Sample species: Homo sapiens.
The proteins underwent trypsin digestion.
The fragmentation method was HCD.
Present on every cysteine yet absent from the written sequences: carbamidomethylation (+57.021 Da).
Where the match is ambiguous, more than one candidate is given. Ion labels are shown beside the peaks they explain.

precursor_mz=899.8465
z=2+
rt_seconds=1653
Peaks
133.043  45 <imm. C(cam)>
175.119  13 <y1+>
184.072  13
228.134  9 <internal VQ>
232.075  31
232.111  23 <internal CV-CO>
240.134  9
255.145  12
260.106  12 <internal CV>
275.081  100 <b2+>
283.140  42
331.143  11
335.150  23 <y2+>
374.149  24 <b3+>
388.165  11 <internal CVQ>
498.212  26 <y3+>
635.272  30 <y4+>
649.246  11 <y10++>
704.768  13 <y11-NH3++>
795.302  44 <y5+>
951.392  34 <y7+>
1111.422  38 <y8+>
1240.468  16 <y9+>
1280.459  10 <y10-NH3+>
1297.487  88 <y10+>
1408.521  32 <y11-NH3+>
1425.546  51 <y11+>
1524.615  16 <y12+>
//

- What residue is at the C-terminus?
  Arginine, R.

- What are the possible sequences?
  * (+43.01)-ACVQGECGVCHYCR | 0.99